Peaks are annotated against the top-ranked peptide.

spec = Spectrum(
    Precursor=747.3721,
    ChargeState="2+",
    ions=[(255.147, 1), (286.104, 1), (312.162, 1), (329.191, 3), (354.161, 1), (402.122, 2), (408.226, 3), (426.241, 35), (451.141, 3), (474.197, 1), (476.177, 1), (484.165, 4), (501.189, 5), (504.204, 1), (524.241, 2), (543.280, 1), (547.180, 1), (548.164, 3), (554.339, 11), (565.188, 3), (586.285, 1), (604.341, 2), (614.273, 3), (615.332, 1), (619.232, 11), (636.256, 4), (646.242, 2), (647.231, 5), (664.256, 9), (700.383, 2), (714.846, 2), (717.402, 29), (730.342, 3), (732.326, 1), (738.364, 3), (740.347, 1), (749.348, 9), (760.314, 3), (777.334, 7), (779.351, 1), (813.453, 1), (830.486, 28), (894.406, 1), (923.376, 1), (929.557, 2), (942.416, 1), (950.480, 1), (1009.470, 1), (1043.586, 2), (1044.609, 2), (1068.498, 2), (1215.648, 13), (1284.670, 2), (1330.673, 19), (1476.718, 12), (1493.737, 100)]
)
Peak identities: 329.191 [y3 +PGR]; 426.241 [y4 +P]; 554.339 [y5 +K]; 717.402 [y6 +Y]; 830.486 [y7 +I]; 929.557 [y8 +V]; 1043.586 [y9 +N]; 1215.648 [y11 +GD]; 1330.673 [y12 +N[+0.9840]]; 451.141 [b4]; 565.188 [b5 +N]; 664.256 [b6 +V]; 777.334 [b7 +I]; 1068.498 [b9 +YK]; 312.162 [y3-NH3]; 700.383 [y6-NH3]; 813.453 [y7-NH3]; 547.180 [b5-H2O]; 548.164 [b5-NH3]; 646.242 [b6-H2O]; 647.231 [b6-NH3]; 760.314 [b7-NH3]; 923.376 [b8-NH3]; 636.256 [a6]; 749.348 [a7]; 738.364 [parent-H2O^2+]; 1493.737 [parent]; 402.122 [internal-N[+0.9840]GDN]
Candidate: YN[+0.9840]GDNVIYKPPGR
Confidence: 99%
Modifications: deamidation on N2 | Monoisotopic mass: 1492.7310 Da | Explained intensity: 81% | Backbone bonds with an ion: 9 of 12 | Order taken from the database: G3-D4, P11-R13

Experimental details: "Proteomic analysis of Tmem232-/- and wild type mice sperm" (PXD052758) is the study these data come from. The specimen is from Mus musculus. The sample: material: sperm from caudal epididymis; time: 8 weeks old; multiplexed genotypes: Tmem232 knockout and wild type. Digestion: trypsin. Data were collected on timsTOF Pro. Peaks come from MaxQuant's processed lists, in which most multiply charged fragments are given as 1+.